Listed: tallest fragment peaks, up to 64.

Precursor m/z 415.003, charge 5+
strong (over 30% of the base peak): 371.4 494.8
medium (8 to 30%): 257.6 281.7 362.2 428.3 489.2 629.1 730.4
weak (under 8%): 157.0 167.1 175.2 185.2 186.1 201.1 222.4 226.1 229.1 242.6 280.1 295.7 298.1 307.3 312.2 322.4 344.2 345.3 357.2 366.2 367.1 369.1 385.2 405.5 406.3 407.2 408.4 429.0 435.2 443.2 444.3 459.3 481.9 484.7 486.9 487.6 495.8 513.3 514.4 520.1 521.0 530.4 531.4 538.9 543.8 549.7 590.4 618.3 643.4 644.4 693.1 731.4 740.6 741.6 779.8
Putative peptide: SHHPMPQFNRPEVAMHR
Posterior probability: 0.99
Mods: none | Chemical formula: C89H135N31O23S2 | Theoretical neutral mass: 2069.9789 Da | Share of listed intensity explained: 56% | Bond coverage: 10 of 16 | Protein match: Uncharacterized protein (30M24.380, Q586P5) | Species: Trypanosoma brucei | Observed mass: 2069.979 Da | Residues whose order the peaks leave open: S1-H3, F8-P11, E12-V13
Fragment assignments:
175.2 y1
257.6 y4^2
312.2 y2
362.2 b3
371.4 y6^2
443.2 y3
444.3 y3+i
459.3 b4
489.2 y8-H2O^2 or y12-NH3^3
494.8 y12^3
514.4 y4
590.4 b5
629.1 y10^2
693.1 y11^2

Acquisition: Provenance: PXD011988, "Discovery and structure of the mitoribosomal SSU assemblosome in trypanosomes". Taxonomy: Trypanosoma brucei brucei TREU927. Recorded for this sample: strain: TREU927; material: affinity-purified mitoribosomal small subunit assembly intermediate. Proteins were digested with trypsin. Instrument | LTQ Orbitrap Elite. Fragments were measured at unit resolution, so match them within 0.5 m/z.